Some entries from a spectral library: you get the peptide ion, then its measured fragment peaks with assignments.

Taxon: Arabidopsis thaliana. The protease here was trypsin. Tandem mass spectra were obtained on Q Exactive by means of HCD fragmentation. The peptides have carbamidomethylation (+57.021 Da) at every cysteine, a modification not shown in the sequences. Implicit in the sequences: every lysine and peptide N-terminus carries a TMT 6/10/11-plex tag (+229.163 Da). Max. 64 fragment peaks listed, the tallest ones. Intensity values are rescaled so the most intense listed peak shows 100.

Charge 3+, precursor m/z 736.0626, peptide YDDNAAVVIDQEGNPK
```
1315.7185: 4
1314.7245: 2
1306.6858: 3
1191.6346: 2 = b9 13C
1190.6500: 2 = b9
1130.6160: 6
1129.6252: 3 = y8
1078.5573: 21 = b8 13C
1077.5559: 16 = b8
1017.5332: 6 = y7 13C
1016.5319: 6 = y7
999.5196: 2 = y7-NH3
979.4879: 41 = b7 13C
978.4871: 40 = b7
978.2297: 2
959.5267: 2
958.5090: 5
951.4998: 5 = a7 13C
950.4971: 5 = a7
902.5061: 4
901.5103: 4 = y6
884.4816: 5 = y6-NH3
879.4159: 72 = b6
851.4188: 6 = a6
808.3777: 30 = b5
780.3798: 6 = a5
773.4464: 11 = y5
756.4276: 2 = y5-NH3
755.4348: 2 = y5-H2O
738.3408: 19
701.4026: 3
644.4025: 28 = y4
627.3790: 2 = y4-NH3
623.2946: 17 = b3
587.3770: 6 = y3
515.3381: 4
508.2697: 6 = b2
489.7500: 5
473.3349: 100 = y2
440.2120: 12
404.6928: 18
393.2401: 3 = b1
376.2799: 16 = y1
373.1411: 3 = int DQE
369.1732: 4
367.1328: 2
357.1824: 3 = int IDQ
356.1108: 2
329.2437: 3
328.1924: 3 = int VID
277.1652: 6
258.1126: 3 = int QE
244.0957: 9 = int DQ
241.0868: 2
237.1707: 5 = y2(2+)
230.1730: 27 = cleaved tag
229.1213: 4 = int ID
226.7372: 2
226.7057: 4
213.1635: 3 = int VI
199.1472: 3 = int VV
185.1674: 6 = int VI-CO
175.1218: 3
133.0628: 4
```
Confidence: 99%

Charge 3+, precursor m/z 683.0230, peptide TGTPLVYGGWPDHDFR
```
1250.5681: 15
1088.4753: 7
1087.4982: 18
1086.5011: 9 = y9
1045.4874: 8
1030.4838: 7
1028.4515: 7
946.5920: 17
946.0881: 10
945.5986: 13
931.4467: 20
858.4871: 17
830.5035: 8
798.5071: 28 = b6
786.3646: 32 = y6
770.5098: 16 = a6
759.3914: 21
745.4046: 45
741.5007: 8
728.3904: 7
727.3979: 20
717.4066: 19
699.4325: 75 = b5
689.3122: 9 = y5
671.4397: 29 = a5
663.0580: 13
658.3733: 20
642.4254: 9
601.3461: 8
587.3416: 25
574.2823: 40 = y4
572.4071: 8
489.2931: 78 = b3
488.2634: 10
473.3388: 8
471.2827: 17 = b3-H2O
465.1832: 8 = int PDHD
461.2979: 13 = a3
393.6863: 11 = y6(2+)
376.2809: 29
360.2055: 17
358.2378: 8
322.1928: 79 = y2
301.2102: 7
293.6798: 13
279.6789: 7
278.1184: 9 = int YGG
253.0959: 12 = int DH
248.1848: 33
230.1734: 65 = cleaved tag
226.7377: 12
226.7072: 27
221.0954: 12 = int YG
183.1513: 7
182.0829: 7
175.1214: 43 = y1
159.0939: 75 = Imm-W
158.0952: 8 = y1-NH3
136.0777: 100 = Imm-Y
132.1452: 7
132.0834: 7
120.0824: 80 = Imm-F
115.0884: 7
110.0729: 42 = Imm-H
```
Confidence: 99%

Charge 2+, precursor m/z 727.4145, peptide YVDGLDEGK
```
1300.7124: 20
1297.7007: 30
1296.7017: 7
1282.6923: 5
1280.6826: 5
1235.6780: 7
1225.6632: 7
1199.6123: 3
1097.5690: 6
1062.5975: 5
1047.5908: 4
1022.5262: 5
962.5188: 5 = y7
894.4774: 4
893.4924: 7
879.4639: 7
878.4810: 5
877.4741: 4
848.4958: 16
847.4949: 7 = y6
809.8624: 4
808.4272: 7
807.4499: 3
778.4512: 5
744.4518: 3
719.4183: 6 = prec-NH3(2+) 13C
718.9122: 5 = prec-NH3(2+)
696.9047: 19
695.9037: 5
677.3915: 6 = y4
631.3580: 4
607.3411: 17 = b3
601.3558: 3
562.3475: 10 = y3
492.3150: 7 = b2
473.3333: 9
463.3158: 6
433.3047: 7 = y2
393.2424: 15 = b1
376.2824: 23 = y1
365.2447: 7 = a1
359.2183: 5
358.2344: 3
350.9823: 3
349.2515: 8
331.2246: 4
330.2364: 3
317.2071: 4
275.1975: 3
273.2160: 8
260.2105: 4
248.1856: 14
230.2036: 6
230.1747: 100 = cleaved tag
226.7251: 44
188.1629: 5
186.1561: 4
176.1628: 5
175.1597: 4
175.1220: 7
173.1530: 4
156.1271: 4
136.0786: 4 = Imm-Y
110.0730: 13
```
Confidence: 99%